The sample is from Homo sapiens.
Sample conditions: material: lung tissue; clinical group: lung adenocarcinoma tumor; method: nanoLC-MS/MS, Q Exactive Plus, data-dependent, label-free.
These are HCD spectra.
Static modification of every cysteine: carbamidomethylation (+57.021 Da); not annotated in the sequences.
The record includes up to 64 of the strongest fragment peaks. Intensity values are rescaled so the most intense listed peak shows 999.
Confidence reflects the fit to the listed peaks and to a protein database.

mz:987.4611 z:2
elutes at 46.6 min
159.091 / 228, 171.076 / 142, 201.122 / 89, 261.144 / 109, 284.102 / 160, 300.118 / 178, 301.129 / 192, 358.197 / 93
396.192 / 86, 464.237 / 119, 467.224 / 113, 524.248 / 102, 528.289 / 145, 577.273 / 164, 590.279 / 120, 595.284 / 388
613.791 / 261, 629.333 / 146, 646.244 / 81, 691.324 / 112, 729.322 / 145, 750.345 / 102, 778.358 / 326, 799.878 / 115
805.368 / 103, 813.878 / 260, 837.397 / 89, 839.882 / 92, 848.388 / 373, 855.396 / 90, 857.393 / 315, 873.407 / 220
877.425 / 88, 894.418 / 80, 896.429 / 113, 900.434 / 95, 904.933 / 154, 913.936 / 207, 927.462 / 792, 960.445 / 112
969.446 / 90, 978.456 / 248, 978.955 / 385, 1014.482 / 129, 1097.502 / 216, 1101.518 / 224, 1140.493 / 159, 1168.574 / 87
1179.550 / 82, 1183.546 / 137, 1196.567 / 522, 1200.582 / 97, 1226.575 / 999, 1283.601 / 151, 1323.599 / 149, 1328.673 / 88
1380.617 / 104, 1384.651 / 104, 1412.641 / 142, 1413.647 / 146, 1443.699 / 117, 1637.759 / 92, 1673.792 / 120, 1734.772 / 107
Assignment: WNTEDKVSHVSTGGGASLE
Chance of being right: 99%
Theoretical neutral mass: 1972.9126 Da
Error: -2.5 ppm
Bond coverage: 14 of 18
Observed mass: 1972.908 Da
Residues the ladder does not order: T3-E4, G13-A16
Fragment annotation:
159.091 imm(W)
201.122 SL internal
261.144 y2
284.102 b2-NH3
301.129 b2
590.279 y7
646.244 b5
691.324 y8
778.358 y9
805.368 b16-NH3 2+
813.878 b16 2+
837.397 y17 2+
848.388 b17-H2O 2+
855.396 b7-H2O
857.393 b17 2+
873.407 b7
877.425 y10
894.418 y18 2+
904.933 b18-H2O 2+
913.936 b18 2+
960.445 b8
978.456 precursor-H2O 2+
978.955 precursor-NH3 2+
1014.482 y11
1097.502 b9
1101.518 y12
1168.574 a10
1179.550 b10-NH3
1196.567 b10
1200.582 y13
1283.601 b11
1328.673 y14
1384.651 b12
1443.699 y15
1673.792 y17